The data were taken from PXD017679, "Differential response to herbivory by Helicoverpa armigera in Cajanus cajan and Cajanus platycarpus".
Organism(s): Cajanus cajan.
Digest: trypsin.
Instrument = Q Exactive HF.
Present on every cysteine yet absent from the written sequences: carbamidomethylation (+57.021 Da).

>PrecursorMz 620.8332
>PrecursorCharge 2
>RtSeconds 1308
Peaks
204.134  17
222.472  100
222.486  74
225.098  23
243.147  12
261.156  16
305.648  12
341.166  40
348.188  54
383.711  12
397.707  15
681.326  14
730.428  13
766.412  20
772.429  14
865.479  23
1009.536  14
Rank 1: RMGHAGAIVSGGK (99%)
Mods: none
Calculated monoisotopic mass: 1239.6506 Da
Precursor mass error: +1.0 ppm
Matched intensity: 38%
Cleavages seen: 6 of 12
From protein: Succinate--CoA ligase [ADP-forming] subunit alpha, mitochondrial (KK1_010670, A0A151TWL7)
Residues: 272-284
Organism: Cajanus cajan
Fragment matches:
  204.134 y2 +GK
  261.156 y3 +G
  348.188 y4 +S
  305.648 b6++
  681.326 b7 +A
  341.166 b7++
  397.707 b8++ +I
  243.147 y3-H2O